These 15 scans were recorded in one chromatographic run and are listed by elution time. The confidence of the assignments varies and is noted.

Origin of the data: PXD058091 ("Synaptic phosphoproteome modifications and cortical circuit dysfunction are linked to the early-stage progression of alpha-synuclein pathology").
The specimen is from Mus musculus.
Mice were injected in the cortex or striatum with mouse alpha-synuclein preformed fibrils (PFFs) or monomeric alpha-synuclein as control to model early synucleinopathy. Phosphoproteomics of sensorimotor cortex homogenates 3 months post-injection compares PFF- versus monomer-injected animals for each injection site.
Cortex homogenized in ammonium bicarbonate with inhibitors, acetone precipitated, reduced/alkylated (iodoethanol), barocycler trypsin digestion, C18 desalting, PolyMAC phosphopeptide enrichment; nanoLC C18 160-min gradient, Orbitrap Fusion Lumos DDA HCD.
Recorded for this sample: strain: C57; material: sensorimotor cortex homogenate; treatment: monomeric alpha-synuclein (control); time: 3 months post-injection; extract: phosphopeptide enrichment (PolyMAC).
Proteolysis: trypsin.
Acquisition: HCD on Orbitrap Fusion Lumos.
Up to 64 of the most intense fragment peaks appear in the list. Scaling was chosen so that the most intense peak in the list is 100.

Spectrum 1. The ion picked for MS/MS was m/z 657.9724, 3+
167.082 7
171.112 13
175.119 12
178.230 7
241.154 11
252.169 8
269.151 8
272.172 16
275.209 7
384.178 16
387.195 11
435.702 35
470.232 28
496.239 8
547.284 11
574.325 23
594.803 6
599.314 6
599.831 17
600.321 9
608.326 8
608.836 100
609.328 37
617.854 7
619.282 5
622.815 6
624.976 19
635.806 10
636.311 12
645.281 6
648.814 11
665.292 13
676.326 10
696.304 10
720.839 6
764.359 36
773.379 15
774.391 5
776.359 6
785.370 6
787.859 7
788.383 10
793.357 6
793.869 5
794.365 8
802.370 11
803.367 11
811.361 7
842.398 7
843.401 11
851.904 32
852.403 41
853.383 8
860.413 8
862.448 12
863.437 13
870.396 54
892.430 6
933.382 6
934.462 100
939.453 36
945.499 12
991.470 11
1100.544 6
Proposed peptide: AVVYRETDPS[Phospho]PEERDK with an M+1 precursor
Conf.: 60%
Interpreted peaks:
| m/z | ion |
|---|---|
| 934.462 | b_8 |
| 852.403 | y_14-98^2 isotope |
| 939.453 | y_8-98 |
| 851.904 | y_14-98^2 |
| 470.232 | y_8-98^2 |
| 624.976 | precursor-98^3 |
| 773.379 | y_6 |
| 171.112 | b_2 |
| 843.401 | y_7-98 isotope |
| 547.284 | y_4 |
| 387.195 | y_6^2 |
| 802.370 | y_13-98^2 |
| 676.326 | y_5 |
| 252.169 | b_3-18 |
| 842.398 | y_7-98 |
| 720.839 | y_12-98^2 |
| 1100.544 | b_10-98 |

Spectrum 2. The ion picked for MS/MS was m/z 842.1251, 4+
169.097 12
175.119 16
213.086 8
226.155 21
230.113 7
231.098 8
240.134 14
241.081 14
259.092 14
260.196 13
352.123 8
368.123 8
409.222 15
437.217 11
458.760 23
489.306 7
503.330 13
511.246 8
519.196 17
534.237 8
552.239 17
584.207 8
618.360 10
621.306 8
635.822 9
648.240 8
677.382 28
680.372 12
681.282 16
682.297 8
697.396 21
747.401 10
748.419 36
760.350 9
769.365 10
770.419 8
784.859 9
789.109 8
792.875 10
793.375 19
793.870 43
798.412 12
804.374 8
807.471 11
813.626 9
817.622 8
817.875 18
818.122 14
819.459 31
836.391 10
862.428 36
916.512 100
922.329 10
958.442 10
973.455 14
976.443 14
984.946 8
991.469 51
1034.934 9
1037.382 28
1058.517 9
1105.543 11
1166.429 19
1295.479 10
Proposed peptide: LAN[Deamidated]HDEGSDDEEEETPKKQNT[Phospho]PAASTTQLK with an M+1 precursor
Conf.: 90%
Bonds covered: 10 of 29; Source protein: Coiled-coil and C2 domain-containing protein 1A (Cc2d1a, Q8K1A6); Location: 428-457; Species: Mus musculus
Interpreted peaks:
| m/z | ion |
|---|---|
| 916.512 | y_9 |
| 748.419 | y_7 |
| 819.459 | y_8 |
| 1037.382 | b_10-18 |
| 677.382 | y_6 |
| 458.760 | y_9^2 |
| 1166.429 | b_11-18 |
| 552.239 | b_5 |
| 519.196 | b_10-18^2 |
| 681.282 | b_6 |
| 409.222 | a_4 |
| 240.134 | internal-PAA |
| 260.196 | y_2 |
| 798.412 | y_14^2 |
| 437.217 | b_4 |
| 1295.479 | b_12-18 |
| 534.237 | b_5-18 |
| 584.207 | b_11-17^2 |
| 648.240 | b_12-18^2 |
| 368.123 | internal-N[Deamidated]HD |
| 230.113 | internal-AAS |
| 489.306 | y_4 |

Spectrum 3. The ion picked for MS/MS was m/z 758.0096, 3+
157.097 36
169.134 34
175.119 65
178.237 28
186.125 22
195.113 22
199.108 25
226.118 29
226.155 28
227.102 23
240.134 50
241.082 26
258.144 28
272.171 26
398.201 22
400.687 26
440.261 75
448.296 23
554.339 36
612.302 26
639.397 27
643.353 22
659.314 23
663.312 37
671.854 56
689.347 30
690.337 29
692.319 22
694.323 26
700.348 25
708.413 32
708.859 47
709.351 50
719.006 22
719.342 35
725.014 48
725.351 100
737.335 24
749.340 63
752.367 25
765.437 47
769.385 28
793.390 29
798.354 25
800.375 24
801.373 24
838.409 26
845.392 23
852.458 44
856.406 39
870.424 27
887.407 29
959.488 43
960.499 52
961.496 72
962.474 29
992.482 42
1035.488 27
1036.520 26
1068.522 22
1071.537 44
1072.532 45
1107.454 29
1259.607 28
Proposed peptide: LRSVS[Phospho]EDSPLGYSHTEGNSR with an M+1 precursor
Conf.: 30%
Other possibilities: LRS[Phospho]VSEDSPLGYSHTEGNSR with an M+1 precursor [25%]; LRSVSEDS[Phospho]PLGYSHTEGNSR with an M+1 precursor [15%]
Interpreted peaks, assuming the first:
| m/z | ion |
|---|---|
| 725.351 | precursor-98^3 isotope |
| 175.119 | y_1 |
| 725.014 | precursor-98^3 |
| 856.406 | b_8-98 |
| 663.312 | y_6 |
| 887.407 | y_8 |
| 769.385 | b_7-98 |
| 694.323 | y_13-17^2 |
| 400.687 | y_7^2 |
| 801.373 | y_7 isotope |
| 800.375 | y_7 |
| 659.314 | y_12^2 |

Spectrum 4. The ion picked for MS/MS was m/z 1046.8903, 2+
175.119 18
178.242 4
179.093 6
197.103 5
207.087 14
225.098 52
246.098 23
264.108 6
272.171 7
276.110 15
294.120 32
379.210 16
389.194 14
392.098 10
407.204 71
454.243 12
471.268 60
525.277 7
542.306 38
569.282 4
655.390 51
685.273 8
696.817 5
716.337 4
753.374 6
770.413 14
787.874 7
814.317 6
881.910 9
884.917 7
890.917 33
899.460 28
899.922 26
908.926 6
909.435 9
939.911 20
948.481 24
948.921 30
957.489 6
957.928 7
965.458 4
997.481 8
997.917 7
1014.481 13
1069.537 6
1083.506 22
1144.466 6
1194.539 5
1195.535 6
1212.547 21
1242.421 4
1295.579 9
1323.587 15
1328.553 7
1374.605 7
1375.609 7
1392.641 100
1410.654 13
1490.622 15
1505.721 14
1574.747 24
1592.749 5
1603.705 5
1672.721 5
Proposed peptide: HSS[Phospho]LPT[Phospho]ES[Phospho]DEDIAPAQR
Conf.: 98%
Precursor mass error: +3.4 ppm; Bonds covered: 9 of 16; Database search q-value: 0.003; Source protein: AP-3 complex subunit delta-1 (Ap3d1, O54774); Location: 753-769; Species: Mus musculus
Interpreted peaks:
| m/z | ion |
|---|---|
| 407.204 | b_4-98 |
| 471.268 | y_4 |
| 225.098 | b_2 |
| 655.390 | y_6 |
| 542.306 | y_5 |
| 294.120 | b_3-98 |
| 899.460 | y_8 |
| 1083.506 | y_10-98 |
| 1212.547 | y_11-98 |
| 175.119 | y_1 |
| 1490.622 | y_13-98 |
| 207.087 | b_2-18 |
| 770.413 | y_7 |
| 1014.481 | y_9 |
| 454.243 | y_4-17 |
| 392.098 | b_3 |
| 685.273 | b_6-98 |
| 525.277 | y_5-17 |
| 814.317 | b_7-98 |
| 197.103 | a_2 |
| 1603.705 | y_14-98 |

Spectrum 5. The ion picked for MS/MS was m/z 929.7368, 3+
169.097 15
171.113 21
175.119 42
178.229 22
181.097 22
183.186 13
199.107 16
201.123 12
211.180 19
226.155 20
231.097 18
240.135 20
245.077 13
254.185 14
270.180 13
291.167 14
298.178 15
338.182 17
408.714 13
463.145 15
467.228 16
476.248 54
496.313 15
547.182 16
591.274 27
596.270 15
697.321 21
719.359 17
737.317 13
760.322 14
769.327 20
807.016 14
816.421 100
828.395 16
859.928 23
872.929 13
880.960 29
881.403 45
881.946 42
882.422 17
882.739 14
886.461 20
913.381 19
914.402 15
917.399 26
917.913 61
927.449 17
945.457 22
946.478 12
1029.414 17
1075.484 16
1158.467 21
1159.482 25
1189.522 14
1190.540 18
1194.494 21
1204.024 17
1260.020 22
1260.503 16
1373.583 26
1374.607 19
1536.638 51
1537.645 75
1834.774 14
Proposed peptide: APSRLYQDTRGSY[Phospho]GSDPEEEEYR with an M+2 precursor
Conf.: 15%
Other possibilities: APSRLYQDTRGSYGS[Phospho]DPEEEEYR with an M+2 precursor [10%]; APS[Phospho]RLYQDTRGSYGSDPEEEEYR with an M+2 precursor [10%]; APSRLYQDT[Phospho]RGSYGSDPEEEEYR with an M+2 precursor [5%]
Interpreted peaks, assuming the first:
| m/z | ion |
|---|---|
| 816.421 | b_7 |
| 175.119 | y_1 |
| 338.182 | y_2 |
| 467.228 | y_3 |
| 596.270 | y_4 |
| 169.097 | b_2 |
| 1834.774 | b_16 |
| 408.714 | b_7^2 |

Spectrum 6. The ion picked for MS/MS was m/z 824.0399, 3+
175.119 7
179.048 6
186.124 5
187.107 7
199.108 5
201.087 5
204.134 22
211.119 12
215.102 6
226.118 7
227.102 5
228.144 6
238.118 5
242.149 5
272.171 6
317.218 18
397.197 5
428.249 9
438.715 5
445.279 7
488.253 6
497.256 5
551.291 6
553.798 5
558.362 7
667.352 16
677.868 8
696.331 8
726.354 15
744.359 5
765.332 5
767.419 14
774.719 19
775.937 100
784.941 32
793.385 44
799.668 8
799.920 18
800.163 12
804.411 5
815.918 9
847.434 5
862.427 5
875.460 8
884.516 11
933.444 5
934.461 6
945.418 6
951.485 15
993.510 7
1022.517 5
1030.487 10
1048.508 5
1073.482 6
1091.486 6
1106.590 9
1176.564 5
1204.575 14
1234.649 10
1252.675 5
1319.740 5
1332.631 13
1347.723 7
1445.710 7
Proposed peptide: S[Phospho]HC[Carbamidomethyl]LSEGATNPQISLSKSMQGR with an M+2 precursor
Conf.: 40%
Other possibilities: S[Phospho]HC[Carbamidomethyl]LSEGATN[Deamidated]PQISLSKSMQGR with an M+1 precursor [10%]
Interpreted peaks, assuming the first:
| m/z | ion |
|---|---|
| 793.385 | y_7 |
| 1234.649 | y_11 |
| 1106.590 | y_10 |
| 993.510 | y_9 |
| 175.119 | y_1 |
| 488.253 | y_9-18^2 |
| 497.256 | y_9^2 |
| 397.197 | y_7^2 |
| 553.798 | y_10^2 |

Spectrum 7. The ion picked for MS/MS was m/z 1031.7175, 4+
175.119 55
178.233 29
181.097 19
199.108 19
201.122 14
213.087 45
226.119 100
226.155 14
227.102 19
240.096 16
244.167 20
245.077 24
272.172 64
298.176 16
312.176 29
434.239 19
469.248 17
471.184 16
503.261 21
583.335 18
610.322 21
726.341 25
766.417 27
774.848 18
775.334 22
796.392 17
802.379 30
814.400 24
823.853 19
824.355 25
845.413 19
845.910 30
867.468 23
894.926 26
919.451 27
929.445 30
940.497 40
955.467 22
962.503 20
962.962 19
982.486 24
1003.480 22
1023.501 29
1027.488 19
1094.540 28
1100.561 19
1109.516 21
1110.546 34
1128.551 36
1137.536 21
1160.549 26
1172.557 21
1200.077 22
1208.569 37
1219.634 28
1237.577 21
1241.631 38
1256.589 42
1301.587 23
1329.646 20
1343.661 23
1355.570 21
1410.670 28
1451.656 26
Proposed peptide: RPPSQSLTSSSLSSPDIFDS[Phospho]PS[Phospho]PEEDKEEHISLAHR with an M+1 precursor
Conf.: 45%
Other possibilities: RPPSQSLTSSSLSS[Phospho]PDIFDS[Phospho]PSPEEDKEEHISLAHR with an M+1 precursor [15%]; RPPSQSLTSSSLSS[Phospho]PDIFDSPS[Phospho]PEEDKEEHISLAHR with an M+1 precursor [15%]
Interpreted peaks, assuming the first:
| m/z | ion |
|---|---|
| 175.119 | y_1 |
| 1241.631 | b_12 |
| 1128.551 | b_11 |
| 1110.546 | b_11-18 |
| 845.910 | y_14^2 isotope |
| 1023.501 | b_10-18 |
| 312.176 | y_2 |
| 1219.634 | y_10 |
| 766.417 | b_7 |
| 814.400 | b_16^2 |
| 867.468 | b_8 |
| 610.322 | y_10^2 |
| 962.503 | y_8 |
| 845.413 | y_14^2 |
| 1100.561 | a_11 |
| 434.239 | b_8^2 |
| 583.335 | y_5 |
| 469.248 | b_9-17^2 |

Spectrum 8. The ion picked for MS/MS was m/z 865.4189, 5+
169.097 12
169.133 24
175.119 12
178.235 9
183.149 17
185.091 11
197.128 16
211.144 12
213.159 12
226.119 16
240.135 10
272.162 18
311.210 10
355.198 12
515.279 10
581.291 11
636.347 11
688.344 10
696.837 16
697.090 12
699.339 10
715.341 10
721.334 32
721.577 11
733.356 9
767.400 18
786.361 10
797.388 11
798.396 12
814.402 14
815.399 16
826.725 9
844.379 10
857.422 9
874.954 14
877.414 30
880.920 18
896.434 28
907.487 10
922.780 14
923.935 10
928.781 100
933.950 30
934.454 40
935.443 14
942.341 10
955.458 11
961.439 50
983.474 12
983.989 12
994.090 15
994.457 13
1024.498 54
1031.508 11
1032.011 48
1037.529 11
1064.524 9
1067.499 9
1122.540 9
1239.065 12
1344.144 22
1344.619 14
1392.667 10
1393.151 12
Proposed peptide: KEEKPEVQS[Phospho]PVKAEWPSETPVLC[Carbamidomethyl]QQC[Carbamidomethyl]GGRPGVTFTSAK with an M+1 precursor
Conf.: 70%
Other possibilities: KEEKPEVQSPVKAEWPSET[Phospho]PVLC[Carbamidomethyl]QQC[Carbamidomethyl]GGRPGVTFTSAK with an M+1 precursor [10%]; KEEKPEVQSPVKAEWPS[Phospho]ETPVLC[Carbamidomethyl]QQC[Carbamidomethyl]GGRPGVTFTSAK with an M+1 precursor [10%]
Source protein: (E3-independent) E2 ubiquitin-conjugating enzyme UBE2O (Ube2o, Q6ZPJ3); Location: 885-922; Species: Mus musculus
Interpreted peaks, assuming the first:
| m/z | ion |
|---|---|
| 1032.011 | y_19^2 |
| 934.454 | y_17^2 isotope |
| 877.414 | y_16^2 |
| 933.950 | y_17^2 |
| 355.198 | y_10^3 |
| 983.474 | y_18^2 |
| 185.091 | b_3-18^2 |
| 636.347 | y_6-18 |
| 1037.529 | b_9-98 |
| 797.388 | y_15^2 |
| 1392.667 | b_37^3 |
| 688.344 | y_19^3 |
| 240.135 | b_2-18 |
| 515.279 | b_4 |
| 786.361 | b_20^3 |
| 907.487 | y_9 |
| 733.356 | y_14^2 |

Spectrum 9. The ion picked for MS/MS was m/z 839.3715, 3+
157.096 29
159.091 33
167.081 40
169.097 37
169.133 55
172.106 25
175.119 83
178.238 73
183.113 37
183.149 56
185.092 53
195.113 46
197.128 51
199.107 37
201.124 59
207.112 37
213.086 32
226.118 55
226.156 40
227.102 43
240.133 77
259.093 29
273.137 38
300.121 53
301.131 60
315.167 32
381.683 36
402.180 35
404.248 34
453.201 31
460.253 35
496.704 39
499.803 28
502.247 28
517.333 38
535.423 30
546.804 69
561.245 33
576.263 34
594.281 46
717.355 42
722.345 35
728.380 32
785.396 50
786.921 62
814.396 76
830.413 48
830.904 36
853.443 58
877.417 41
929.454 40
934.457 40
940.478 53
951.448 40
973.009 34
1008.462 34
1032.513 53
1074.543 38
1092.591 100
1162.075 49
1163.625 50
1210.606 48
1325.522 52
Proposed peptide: HYTVGS[Phospho]YDSFDAPSDYIIKEK with an M+1 precursor
Conf.: 35%
Other possibilities: HYTVGSY[Phospho]DSFDAPSDYIIKEK with an M+1 precursor [35%]; HYT[Phospho]VGSYDSFDAPSDYIIKEK with an M+1 precursor [10%]; HYTVGSYDS[Phospho]FDAPSDYIIKEK with an M+1 precursor [5%]
Source protein: SH3 and multiple ankyrin repeat domains protein 1 (Shank1, D3YZU5); Location: 633-653; Species: Mus musculus
Interpreted peaks, assuming the first:
| m/z | ion |
|---|---|
| 1092.591 | y_9 |
| 814.396 | y_14^2 |
| 546.804 | y_9^2 |
| 301.131 | b_2 |
| 300.121 | internal-PSD |
| 1325.522 | b_12-98 |
| 1163.625 | y_10 |
| 496.704 | b_9-98^2 |
| 273.137 | a_2 |
| 517.333 | y_4 |
| 402.180 | b_3 |
| 576.263 | internal-PSDYI |
| 404.248 | y_3 |
| 453.201 | b_8-98^2 |

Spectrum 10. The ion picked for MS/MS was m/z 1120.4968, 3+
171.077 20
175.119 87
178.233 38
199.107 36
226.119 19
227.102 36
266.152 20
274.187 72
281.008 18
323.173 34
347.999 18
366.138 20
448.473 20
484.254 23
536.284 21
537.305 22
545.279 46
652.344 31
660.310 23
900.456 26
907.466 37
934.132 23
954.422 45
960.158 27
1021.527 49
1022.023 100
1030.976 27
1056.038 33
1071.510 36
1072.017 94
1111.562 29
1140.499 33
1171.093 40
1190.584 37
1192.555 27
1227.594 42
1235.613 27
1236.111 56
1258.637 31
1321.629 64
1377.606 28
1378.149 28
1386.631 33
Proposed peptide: ESDSAEGDETES[Phospho]PEQLVREPWGPTPAPPDR with an M+1 precursor
Conf.: 90%
Bonds covered: 7 of 29
Interpreted peaks:
| m/z | ion |
|---|---|
| 1022.023 | y_18^2 isotope |
| 175.119 | y_1 |
| 1321.629 | y_24-98^2 |
| 1236.111 | y_22-98^2 isotope |
| 1021.527 | y_18^2 |
| 1171.093 | y_21-98^2 |
| 907.466 | y_9 |
| 1190.584 | y_11 |
| 1056.038 | y_19-98^2 |
| 652.344 | y_6 |
| 1235.613 | y_22-98^2 |
| 660.310 | y_12^2 |
| 484.254 | y_4 |
| 266.152 | internal-PAP |

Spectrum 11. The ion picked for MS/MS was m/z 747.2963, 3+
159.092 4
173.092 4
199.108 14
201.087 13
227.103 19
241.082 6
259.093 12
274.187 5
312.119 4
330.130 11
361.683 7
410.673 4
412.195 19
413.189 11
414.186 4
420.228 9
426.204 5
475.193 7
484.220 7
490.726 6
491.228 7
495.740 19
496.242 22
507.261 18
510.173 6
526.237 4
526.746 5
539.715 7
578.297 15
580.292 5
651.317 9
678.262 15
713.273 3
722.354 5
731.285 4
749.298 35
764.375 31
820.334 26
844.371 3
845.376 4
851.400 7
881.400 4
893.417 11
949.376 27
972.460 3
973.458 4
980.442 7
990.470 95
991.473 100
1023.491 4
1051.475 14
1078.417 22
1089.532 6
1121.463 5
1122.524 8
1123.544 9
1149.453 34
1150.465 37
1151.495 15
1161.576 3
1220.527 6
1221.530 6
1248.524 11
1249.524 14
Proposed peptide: unknown

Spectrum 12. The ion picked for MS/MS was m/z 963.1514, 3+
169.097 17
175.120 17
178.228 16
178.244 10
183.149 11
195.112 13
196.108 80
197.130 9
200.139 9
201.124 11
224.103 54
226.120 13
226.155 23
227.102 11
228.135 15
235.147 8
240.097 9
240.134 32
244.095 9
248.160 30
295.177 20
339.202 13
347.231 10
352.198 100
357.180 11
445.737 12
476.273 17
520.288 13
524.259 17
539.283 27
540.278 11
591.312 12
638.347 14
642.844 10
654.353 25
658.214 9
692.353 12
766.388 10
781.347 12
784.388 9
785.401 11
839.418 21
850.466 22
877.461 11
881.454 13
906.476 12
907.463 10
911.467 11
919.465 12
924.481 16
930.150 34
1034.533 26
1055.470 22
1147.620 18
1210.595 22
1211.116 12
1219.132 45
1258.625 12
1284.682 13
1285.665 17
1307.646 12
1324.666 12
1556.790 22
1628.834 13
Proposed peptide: GS[Phospho]PKPAAVEAVTAAGSQHIQTLTDEVTK with an M+1 precursor
Conf.: 90%
Bonds covered: 10 of 27; Source protein: Methionine--tRNA ligase, cytoplasmic (Mars1, Q68FL6); Location: 826-853; Species: Mus musculus
Interpreted peaks:
| m/z | ion |
|---|---|
| 352.198 | b_4-98 |
| 224.103 | b_3-98 |
| 1219.132 | y_24^2 |
| 930.150 | precursor-98^3 |
| 240.134 | internal-PAA |
| 248.160 | y_2 |
| 539.283 | internal-PAAVEA |
| 1034.533 | y_9 |
| 1556.790 | y_14 |
| 1147.620 | y_10 |
| 476.273 | y_4 |
| 1284.682 | y_11 |
| 520.288 | b_6-98 |
| 339.202 | internal-PAAV |
| 692.353 | y_6 |
| 906.476 | y_8 |
| 445.737 | b_10-98^2 |
| 642.844 | y_11^2 |
| 347.231 | y_3 |

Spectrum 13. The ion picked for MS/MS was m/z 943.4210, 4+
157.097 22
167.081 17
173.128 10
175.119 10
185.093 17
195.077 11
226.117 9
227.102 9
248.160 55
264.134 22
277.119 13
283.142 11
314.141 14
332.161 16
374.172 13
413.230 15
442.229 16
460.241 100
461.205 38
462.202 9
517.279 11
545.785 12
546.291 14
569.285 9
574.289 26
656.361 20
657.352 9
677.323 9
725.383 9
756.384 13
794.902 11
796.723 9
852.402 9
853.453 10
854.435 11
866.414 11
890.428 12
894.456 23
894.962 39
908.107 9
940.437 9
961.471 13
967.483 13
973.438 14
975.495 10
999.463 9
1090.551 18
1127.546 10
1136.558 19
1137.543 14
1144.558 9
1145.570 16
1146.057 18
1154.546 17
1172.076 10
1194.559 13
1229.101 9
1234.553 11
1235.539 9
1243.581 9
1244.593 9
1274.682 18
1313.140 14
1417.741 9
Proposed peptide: SPFEIIS[Phospho]PPAS[Phospho]PPEMTGQRVPSAPGQES[Phospho]PVPDTK
Conf.: 80%
Interpreted peaks:
| m/z | ion |
|---|---|
| 460.241 | y_4 |
| 248.160 | y_2 |
| 461.205 | b_4 |
| 574.289 | b_5 |
| 157.097 | a_2 |
| 656.361 | y_6 |
| 1136.558 | y_11-98 |
| 185.093 | b_2 |
| 167.081 | b_2-18 |
| 332.161 | b_3 |
| 442.229 | y_4-18 |
| 1145.570 | y_22-98^2 |
| 546.291 | a_5 |
| 756.384 | b_7-98 |
| 374.172 | internal-PFE |
| 1194.559 | y_22^2 |
| 277.119 | internal-FE |
| 854.435 | y_8-98 |
| 1234.553 | y_11 |
| 283.142 | internal-PGQ |
| 853.453 | b_8-98 |
| 226.117 | internal-APG |
| 725.383 | y_7-98 |
| 227.102 | internal-PE |

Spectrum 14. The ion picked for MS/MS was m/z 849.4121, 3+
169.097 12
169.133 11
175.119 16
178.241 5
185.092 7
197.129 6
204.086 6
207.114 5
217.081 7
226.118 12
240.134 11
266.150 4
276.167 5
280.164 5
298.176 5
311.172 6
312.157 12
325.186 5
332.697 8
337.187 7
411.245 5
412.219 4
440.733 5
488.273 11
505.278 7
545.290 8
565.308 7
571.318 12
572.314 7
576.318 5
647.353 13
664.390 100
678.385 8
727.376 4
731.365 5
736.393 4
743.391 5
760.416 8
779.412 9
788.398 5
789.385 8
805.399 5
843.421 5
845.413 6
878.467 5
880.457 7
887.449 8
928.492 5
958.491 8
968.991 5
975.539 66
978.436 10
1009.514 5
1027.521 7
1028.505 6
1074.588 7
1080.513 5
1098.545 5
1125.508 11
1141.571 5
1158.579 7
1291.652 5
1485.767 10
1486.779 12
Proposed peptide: S[Phospho]PNKGVLSDFMTDVPVDPGVVHR
Conf.: 90%
Other possibilities: SPNKGVLS[Phospho]DFMTDVPVDPGVVHR [10%]
Precursor mass error: +4.3 ppm; Bonds covered: 10 of 22; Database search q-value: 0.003; Source protein: Tumor protein D54 (Tpd52l2, Q9CYZ2); Location: 12-34; Species: Mus musculus
Interpreted peaks, assuming the first:
| m/z | ion |
|---|---|
| 664.390 | y_6 |
| 975.539 | y_9 |
| 175.119 | y_1 |
| 647.353 | y_6-17 |
| 312.157 | internal-DVP |
| 488.273 | y_9^2 |
| 1125.508 | b_10 |
| 169.133 | internal-VP-28 |
| 978.436 | b_9 |
| 779.412 | y_7 |
| 678.385 | b_7-98 |
| 332.697 | y_6^2 |
| 565.308 | b_6-98 |
| 1158.579 | b_11-98 |
| 1074.588 | y_10 |
| 880.457 | b_9-98 |
| 217.081 | internal-TD |
| 1027.521 | b_10-98 |
| 197.129 | internal-VP |
| 411.245 | y_3 |
| 843.421 | precursor-18^3 |
| 440.733 | b_9-98^2 |
| 878.467 | y_8 |
| 1141.571 | y_21^2 |

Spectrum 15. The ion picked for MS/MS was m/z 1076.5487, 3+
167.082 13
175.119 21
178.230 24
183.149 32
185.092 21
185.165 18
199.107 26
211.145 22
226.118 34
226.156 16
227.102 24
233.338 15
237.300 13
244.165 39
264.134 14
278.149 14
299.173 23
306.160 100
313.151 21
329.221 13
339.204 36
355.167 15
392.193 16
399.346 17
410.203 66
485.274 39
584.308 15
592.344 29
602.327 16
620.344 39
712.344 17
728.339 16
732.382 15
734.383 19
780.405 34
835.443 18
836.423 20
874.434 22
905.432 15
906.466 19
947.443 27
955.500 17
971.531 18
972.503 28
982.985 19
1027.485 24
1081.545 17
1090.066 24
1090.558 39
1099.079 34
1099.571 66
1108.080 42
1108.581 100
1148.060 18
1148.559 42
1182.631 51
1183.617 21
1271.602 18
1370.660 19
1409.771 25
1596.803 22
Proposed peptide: VLGSVEFSLPPSQPLPAGTS[Phospho]PIHTSLLDMR with an M+1 precursor
Conf.: 70%
Other possibilities: VLGSVEFSLPPSQPLPAGT[Phospho]SPIHTSLLDMR with an M+1 precursor [10%]
Interpreted peaks, assuming the first:
| m/z | ion |
|---|---|
| 306.160 | y_2 |
| 410.203 | internal-PPSQ |
| 1182.631 | y_10 |
| 1148.559 | y_21^2 isotope |
| 620.344 | internal-PPSQPL |
| 339.204 | b_4-18 |
| 226.118 | internal-PAG |
| 1099.079 | y_21-98^2 |
| 972.503 | y_8 |
| 313.151 | internal-PSQ |
| 175.119 | y_1 |
| 734.383 | y_6 |
| 835.443 | y_7 |
| 1148.060 | y_21^2 |
| 185.165 | a_2 |
| 732.382 | b_7 |